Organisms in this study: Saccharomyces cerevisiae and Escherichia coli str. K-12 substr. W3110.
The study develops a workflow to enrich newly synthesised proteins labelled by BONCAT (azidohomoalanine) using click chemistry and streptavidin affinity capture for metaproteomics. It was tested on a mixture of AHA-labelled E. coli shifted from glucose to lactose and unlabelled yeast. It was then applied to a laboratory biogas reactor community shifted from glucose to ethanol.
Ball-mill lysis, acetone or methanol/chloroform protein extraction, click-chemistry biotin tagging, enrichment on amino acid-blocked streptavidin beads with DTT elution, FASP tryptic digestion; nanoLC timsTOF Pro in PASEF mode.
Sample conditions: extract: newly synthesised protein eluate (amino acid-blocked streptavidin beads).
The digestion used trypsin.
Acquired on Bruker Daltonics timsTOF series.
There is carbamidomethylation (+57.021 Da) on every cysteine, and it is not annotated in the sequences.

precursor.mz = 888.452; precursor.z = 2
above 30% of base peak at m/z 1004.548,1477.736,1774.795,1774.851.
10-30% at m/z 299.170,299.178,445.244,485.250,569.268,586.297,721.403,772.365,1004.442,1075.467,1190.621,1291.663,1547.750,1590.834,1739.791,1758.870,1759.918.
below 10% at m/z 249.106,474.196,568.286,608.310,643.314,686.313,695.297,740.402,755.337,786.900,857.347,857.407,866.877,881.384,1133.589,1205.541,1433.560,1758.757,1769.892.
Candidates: {"NAIWTGEPSVIYGNVR": "confident, 99%"}
Molecular formula: C80H122N22O24; Theoretical neutral mass: 1774.9002 Da; Explained intensity: 53%; Bonds covered: 9 of 15; Protein match: Alpha-galactosidase (melA, P06720); Location: 333-348; Termini: one end was not made by the enzyme; Stretches of unproven order: N1-A2, P8-V10, G13-R16
Ions assigned: 299.170 = b3; 445.244 = y4; 474.196 = WTGE internal; 485.250 = b4; 568.286 = b5-H2O; 569.268 = b5-NH3; 586.297 = b5; 608.310 = y5; 643.314 = b6; 721.403 = y6; 755.337 = b7-NH3; 772.365 = b7; 786.900 = y14-H2O(2+); 1004.548 = y9; 1133.589 = y10; 1190.621 = y11; 1291.663 = y12; 1477.736 = y13; 1590.834 = y14